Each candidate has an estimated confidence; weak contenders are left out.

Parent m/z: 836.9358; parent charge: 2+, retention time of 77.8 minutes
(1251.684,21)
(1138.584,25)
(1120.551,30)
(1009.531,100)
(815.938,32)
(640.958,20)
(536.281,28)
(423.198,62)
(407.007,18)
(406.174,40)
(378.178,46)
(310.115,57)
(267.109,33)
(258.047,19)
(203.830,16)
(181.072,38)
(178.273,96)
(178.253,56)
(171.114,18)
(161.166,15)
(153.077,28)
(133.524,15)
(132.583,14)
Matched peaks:
m/z 1009.531: y8+
m/z 181.072: b1+ +[Carbamyl]-H
m/z 310.115: b2+ +E
m/z 423.198: b3+ +L
m/z 536.281: b4+ +L
m/z 153.077: a1+
Candidate: [Carbamyl]-HELLQPFNVLYEK
Estimated probability: 40%
Other possibilities: other (prob. 60%)
Measured neutral mass: 1671.857 Da

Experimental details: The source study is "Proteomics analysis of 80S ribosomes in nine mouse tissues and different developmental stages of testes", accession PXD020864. organism=Mus musculus. Enzymatic digestion was performed using trypsin. Fragmentation was carried out by HCD, with Orbitrap Fusion Lumos as the instrument.